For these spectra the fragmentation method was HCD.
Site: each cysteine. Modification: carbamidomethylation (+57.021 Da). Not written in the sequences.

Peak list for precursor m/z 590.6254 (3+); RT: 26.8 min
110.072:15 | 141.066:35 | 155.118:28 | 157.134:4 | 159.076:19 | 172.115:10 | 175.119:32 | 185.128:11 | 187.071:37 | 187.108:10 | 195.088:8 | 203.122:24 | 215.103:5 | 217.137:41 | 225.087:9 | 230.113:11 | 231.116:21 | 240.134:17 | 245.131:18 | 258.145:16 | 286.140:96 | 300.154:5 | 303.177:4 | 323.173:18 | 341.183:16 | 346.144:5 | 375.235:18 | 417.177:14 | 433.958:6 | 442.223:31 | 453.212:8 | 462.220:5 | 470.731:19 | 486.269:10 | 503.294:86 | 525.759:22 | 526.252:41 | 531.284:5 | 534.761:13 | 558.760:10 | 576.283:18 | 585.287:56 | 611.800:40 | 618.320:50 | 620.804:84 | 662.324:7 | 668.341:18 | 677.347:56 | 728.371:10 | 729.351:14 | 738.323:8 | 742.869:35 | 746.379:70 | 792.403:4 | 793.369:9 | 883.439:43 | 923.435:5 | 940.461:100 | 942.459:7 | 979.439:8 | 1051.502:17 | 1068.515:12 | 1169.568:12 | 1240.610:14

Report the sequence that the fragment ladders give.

The 3+ precursor at m/z 590.6254 corresponds to a neutral mass of 1768.854 Da.

Start at 19.018 (water plus a proton) and follow the y series from the C-terminus:
y1 175.119: +156.101 = R
y3 375.235: +200.116 = a gap (could be L/I + S, or T + V, in either order)
y4 503.294: +128.059 = Q
y5 618.320: +115.026 = D
y6 746.379: +128.059 = Q
y7 883.439: +137.060 = H
y8 940.461: +57.022 = G
y9 1068.515: +128.054 = Q
y10 1169.568: +101.053 = T
y11 1240.610: +71.042 = A
Gap between the last y ion and the whole peptide (MH+): 529.25 = an unassigned stretch

b ladder (N-terminus first), start = proton (1.007):
b? 187.071: +186.064 = a gap (could be W, or A + D, or E + G, in either order)
b? 286.140: +99.069 = V
b? 417.177: +131.037 = M

Across the two ladders, b 417.177 to the complement of y 1240.610: 113.08 = L/I

That gives [gap 186.064]VMLATQGHQDQ[gap 200.116]R; these steps do not settle the rest. Mass does not tell L from I, so L stands for either.

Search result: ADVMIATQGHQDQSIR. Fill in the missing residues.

Gap 186.064 -> AD (186.064)
Gap 200.116 -> SI (200.116)
Whole peptide: calculated 1768.853 Da, measured 1768.854.

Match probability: 99%
Fragment annotation: 110.07 Imm-H, 157.13 int(IA-CO), 159.08 a2, 175.12 y1, 185.13 int(IA), 187.07 b2, 187.11 int(DV-CO), 195.09 int(GH), 203.12 int(VM-CO), 215.10 int(DV), 217.14 int(MI-CO), 230.11 int(TQ), 231.12 int(VM), 245.13 int(MI), 258.15 a3, 286.14 b3, 346.14 int(DVM), 375.24 y3, 417.18 b4, 442.22 y7²⁺, 462.22 y8-NH3²⁺, 470.73 y8²⁺, 486.27 y4-NH3, 503.29 y4, 525.76 y9-H2O²⁺, 526.25 y9-NH3²⁺, 534.76 y9²⁺, 576.28 y10-H2O²⁺, 585.29 y10²⁺, 611.80 y11-H2O²⁺, 618.32 y5, 620.80 y11²⁺, 668.34 y12-H2O²⁺, 677.35 y12²⁺, 728.37 y6-H2O, 729.35 y6-NH3, 742.87 y13²⁺, 746.38 y6, 792.40 y14²⁺, 883.44 y7, 923.44 y8-NH3, 940.46 y8, 1068.52 y9, 1169.57 y10, 1240.61 y11